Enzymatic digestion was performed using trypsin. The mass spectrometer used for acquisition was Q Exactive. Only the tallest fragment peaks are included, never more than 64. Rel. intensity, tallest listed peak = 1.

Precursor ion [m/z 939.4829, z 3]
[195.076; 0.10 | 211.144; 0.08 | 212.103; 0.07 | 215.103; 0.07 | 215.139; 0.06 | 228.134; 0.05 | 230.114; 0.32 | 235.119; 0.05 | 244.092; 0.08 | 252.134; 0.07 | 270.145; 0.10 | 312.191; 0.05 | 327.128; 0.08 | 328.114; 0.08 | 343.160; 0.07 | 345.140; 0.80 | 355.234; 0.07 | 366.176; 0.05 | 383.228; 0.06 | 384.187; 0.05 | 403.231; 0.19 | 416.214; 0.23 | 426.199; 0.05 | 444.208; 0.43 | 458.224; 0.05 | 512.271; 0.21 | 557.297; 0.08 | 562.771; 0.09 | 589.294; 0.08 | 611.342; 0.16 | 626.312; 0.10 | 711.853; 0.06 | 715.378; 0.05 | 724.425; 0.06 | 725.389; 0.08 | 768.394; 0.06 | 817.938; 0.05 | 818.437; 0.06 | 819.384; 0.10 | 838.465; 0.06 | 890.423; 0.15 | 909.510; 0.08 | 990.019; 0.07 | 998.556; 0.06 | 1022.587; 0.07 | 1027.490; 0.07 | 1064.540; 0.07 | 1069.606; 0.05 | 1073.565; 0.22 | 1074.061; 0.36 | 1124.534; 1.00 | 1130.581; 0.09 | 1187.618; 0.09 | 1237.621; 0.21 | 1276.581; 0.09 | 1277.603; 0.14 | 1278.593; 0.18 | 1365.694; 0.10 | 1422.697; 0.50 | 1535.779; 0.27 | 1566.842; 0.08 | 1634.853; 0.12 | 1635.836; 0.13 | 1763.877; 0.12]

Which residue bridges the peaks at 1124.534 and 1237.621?
The match is leucine or isoleucine (L/I): gap 113.087, residue mass 113.084.

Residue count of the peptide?
26 residues in total.

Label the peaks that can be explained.
ion	m/z
int. LP	211.144
b2-H2O	212.103
int. DV	215.103
int. TL	215.139
int. IN	228.134
b2	230.114
int. PH	235.119
int. QD	244.092
int. PAT-H2O	252.134
int. PAT	270.145
b3-H2O	327.128
b3-NH3	328.114
int. QDV	343.160
b3	345.140
int. PATL	383.228
int. NPAT	384.187
y3	403.231
a4	416.214
b4-H2O	426.199
b4	444.208
int. PATLE	512.271
b5	557.297
y10 2+	562.771
y5	589.294
int. PATLEV	611.342
y13 2+	711.853
b7	768.394
y15 2+	817.938
y15 2+ iso1	818.437
y7	819.384
y8	890.423
y9	1027.490
y20 2+	1073.565
y20 2+ iso1	1074.061
y10	1124.534
y21 2+	1130.581
y11	1237.621
y13	1422.697
y14	1535.779
y15	1634.853
y16	1763.877

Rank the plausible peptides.
TQDVINPATLEVLGQLPHATEADLDR [0.99]

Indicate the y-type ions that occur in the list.
y3, y5, y7, y8, y9, y10, y11, y13, y14, y15, y16, y20 and y21.

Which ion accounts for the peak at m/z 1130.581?
It is y21 2+ at m/z 1130.581: the last 21 residues (NPATLEVLGQLPHATEADLDR), charge 2+.

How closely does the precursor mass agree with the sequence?
Calculated m/z: 939.4857; error: -3.0 ppm.

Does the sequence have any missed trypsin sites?
No missed cleavages.